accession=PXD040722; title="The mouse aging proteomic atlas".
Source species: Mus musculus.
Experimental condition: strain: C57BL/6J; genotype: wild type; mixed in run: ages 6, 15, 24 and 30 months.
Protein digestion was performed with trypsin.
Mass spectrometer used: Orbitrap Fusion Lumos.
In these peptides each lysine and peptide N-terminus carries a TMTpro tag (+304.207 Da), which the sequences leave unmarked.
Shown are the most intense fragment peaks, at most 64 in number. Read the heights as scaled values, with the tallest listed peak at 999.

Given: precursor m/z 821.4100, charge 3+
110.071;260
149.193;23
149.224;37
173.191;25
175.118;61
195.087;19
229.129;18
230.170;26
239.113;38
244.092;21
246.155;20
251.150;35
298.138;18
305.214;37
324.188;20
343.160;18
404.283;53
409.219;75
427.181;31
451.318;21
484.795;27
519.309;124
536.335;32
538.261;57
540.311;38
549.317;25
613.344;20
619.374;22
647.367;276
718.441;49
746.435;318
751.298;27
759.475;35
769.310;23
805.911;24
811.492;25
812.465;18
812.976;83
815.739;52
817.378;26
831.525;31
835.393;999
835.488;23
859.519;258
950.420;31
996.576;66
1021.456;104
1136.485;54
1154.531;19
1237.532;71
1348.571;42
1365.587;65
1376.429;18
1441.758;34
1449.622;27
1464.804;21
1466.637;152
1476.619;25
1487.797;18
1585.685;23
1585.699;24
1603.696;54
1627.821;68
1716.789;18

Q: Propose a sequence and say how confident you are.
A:
- VDQVLHTQTDADPAEEYAR: 0.99

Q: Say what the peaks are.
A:
imm(H): 110.071
y1: 175.118
y2-17: 229.129
int HT: 239.113
int DQ: 244.092
y2: 246.155
int LH: 251.150
int PAE: 298.138
intact tag: 305.214
int DQV: 343.160
b1: 404.283
y3: 409.219
int PAEE: 427.181
b2: 519.309
y4: 538.261
b7-18^2+: 540.311
b7^2+: 549.317
b8^2+: 613.344
a3: 619.374
b3: 647.367
a4: 718.441
b4: 746.435
prec-17^3+: 815.739
y7-18: 817.378
a5: 831.525
y7: 835.393
b5: 859.519
y8: 950.420
b6: 996.576
y9: 1021.456
y10: 1136.485
y11: 1237.532
y12-17: 1348.571
y12: 1365.587
b10: 1441.758
y13-17: 1449.622
y13: 1466.637
y14-18: 1585.685
y14: 1603.696
b12: 1627.821
y15: 1716.789

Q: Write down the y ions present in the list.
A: y1, y2, y3, y4, y7, y8, y9, y10, y11, y12, y13, y14 and y15.